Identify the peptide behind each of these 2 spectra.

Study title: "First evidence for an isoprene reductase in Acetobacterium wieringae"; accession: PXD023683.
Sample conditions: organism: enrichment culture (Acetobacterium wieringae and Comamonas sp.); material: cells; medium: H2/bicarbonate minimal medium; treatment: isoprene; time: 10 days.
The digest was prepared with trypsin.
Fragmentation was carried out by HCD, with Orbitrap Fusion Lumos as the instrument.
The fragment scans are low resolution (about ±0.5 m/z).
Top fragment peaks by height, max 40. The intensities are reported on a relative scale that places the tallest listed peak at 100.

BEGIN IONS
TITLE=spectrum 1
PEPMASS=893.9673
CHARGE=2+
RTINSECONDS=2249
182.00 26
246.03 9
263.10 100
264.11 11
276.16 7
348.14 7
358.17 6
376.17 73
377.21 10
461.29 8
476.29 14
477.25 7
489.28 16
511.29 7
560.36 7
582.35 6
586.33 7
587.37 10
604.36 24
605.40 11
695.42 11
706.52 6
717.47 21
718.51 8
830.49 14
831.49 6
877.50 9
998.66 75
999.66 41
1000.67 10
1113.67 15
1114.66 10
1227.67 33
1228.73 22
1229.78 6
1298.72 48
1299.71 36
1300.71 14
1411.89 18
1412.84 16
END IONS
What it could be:
- DM(ox)ILANDPALIQSIEK (confidence 0.99)
Formula: C77H131N19O27S | Calculated mass: 1785.9183 Da | Precursor error: +1.0 ppm | Intensity explained: 86%
Matched peaks: y2 at 276.16, y4 at 476.29, y5 at 604.36, y6 at 717.47, y7 at 830.49, y9 at 998.66, y10 at 1113.67, y11 at 1227.67, y12 at 1298.72, y13 at 1411.89, y13++ at 706.52, b2 at 263.10, b3 at 376.17, b4 at 489.28, b5 at 560.36, y5-H2O at 586.33, y5-NH3 at 587.37, b2-NH3 at 246.03, b3-H2O at 358.17, a3 at 348.14, a4 at 461.29, b3 isotope at 377.21, y5 isotope at 605.40, y6 isotope at 718.51, y7 isotope at 831.49, y9 isotope at 999.66, y10 isotope at 1114.66, y11 isotope at 1228.73, y12 isotope at 1299.71, y13 isotope at 1412.84

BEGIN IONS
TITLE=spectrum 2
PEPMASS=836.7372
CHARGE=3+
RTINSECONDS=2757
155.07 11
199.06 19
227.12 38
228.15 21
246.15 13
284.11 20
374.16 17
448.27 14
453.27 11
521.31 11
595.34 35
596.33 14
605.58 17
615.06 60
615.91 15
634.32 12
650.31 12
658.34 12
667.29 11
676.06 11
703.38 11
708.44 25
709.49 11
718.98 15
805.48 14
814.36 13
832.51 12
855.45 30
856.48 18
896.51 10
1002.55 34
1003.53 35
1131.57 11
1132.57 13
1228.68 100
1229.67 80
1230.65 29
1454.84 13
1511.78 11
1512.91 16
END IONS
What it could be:
- STGIGDTAFFGPEPEFFIFDSVK (confidence 0.99)
Formula: C119H166N24O36 | Calculated mass: 2507.1897 Da | Precursor error: +0.0 ppm | Intensity explained: 58%
Matched peaks: y4 at 448.27, y5 at 595.34, y6 at 708.44, y7 at 855.45, y8 at 1002.55, y9 at 1131.57, y10 at 1228.68, y10++ at 615.06, y12 at 1454.84, y13 at 1511.78, b8 at 703.38, y12-H2O++ at 718.98, b9-H2O at 832.51, b3 or y2 at 246.15, y5 isotope at 596.33, y6 isotope at 709.49, y7 isotope at 856.48, y10 isotope at 1229.67